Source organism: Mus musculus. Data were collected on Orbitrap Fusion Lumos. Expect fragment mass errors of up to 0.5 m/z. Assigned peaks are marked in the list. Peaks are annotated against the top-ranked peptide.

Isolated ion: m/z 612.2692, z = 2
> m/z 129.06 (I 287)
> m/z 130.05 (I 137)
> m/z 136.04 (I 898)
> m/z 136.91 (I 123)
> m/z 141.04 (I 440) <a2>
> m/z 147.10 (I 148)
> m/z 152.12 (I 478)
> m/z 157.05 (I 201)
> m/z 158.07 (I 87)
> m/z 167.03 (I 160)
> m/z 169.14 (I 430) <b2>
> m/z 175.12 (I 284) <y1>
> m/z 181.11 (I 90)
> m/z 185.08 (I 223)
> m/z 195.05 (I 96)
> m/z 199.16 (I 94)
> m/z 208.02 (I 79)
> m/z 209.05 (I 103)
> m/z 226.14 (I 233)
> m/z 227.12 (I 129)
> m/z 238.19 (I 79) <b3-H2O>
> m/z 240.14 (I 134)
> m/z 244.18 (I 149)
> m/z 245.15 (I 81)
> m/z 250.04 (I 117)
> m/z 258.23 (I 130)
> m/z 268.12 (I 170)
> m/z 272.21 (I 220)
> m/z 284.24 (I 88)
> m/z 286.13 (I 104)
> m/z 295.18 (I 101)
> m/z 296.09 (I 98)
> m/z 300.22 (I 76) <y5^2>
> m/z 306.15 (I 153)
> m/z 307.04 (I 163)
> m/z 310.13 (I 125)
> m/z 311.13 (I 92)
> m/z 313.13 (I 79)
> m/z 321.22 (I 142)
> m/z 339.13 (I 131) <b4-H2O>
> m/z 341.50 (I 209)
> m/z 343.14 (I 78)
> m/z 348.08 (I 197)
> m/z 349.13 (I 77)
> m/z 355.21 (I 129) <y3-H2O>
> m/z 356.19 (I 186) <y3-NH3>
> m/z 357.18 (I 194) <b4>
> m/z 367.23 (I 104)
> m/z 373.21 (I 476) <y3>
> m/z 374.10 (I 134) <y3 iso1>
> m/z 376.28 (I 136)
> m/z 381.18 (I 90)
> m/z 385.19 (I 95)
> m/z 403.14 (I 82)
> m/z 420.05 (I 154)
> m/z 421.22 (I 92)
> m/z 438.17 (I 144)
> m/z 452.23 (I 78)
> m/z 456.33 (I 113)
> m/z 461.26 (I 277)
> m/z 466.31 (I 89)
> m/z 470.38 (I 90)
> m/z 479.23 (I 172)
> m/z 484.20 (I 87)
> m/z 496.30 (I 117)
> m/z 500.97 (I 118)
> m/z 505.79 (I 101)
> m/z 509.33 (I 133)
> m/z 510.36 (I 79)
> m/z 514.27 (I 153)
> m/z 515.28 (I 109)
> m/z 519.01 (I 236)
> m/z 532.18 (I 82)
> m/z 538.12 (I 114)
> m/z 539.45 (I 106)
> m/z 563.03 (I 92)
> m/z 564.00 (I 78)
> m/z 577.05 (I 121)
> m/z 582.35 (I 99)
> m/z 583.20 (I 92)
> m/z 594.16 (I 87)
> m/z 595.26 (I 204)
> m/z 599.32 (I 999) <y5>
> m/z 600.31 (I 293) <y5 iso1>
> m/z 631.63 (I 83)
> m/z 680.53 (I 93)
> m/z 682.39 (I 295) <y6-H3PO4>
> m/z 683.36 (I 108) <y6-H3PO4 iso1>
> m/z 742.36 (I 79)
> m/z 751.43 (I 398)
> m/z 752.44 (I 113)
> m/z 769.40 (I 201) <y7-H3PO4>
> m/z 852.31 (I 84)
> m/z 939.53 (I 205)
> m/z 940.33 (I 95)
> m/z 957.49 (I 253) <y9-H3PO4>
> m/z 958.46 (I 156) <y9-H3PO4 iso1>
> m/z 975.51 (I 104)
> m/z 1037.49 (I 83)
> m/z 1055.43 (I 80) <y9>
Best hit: APSTST[Phospho]PEPTR
Estimated confidence: moderate, 80%
Not ruled out: APSTS[Phospho]TPEPTR (very weak, 20%)
Positional isomers that this scan does not fully resolve.
From protein: Protein enabled homolog (Enah, Q03173); Precursor neutral mass: 1222.524 Da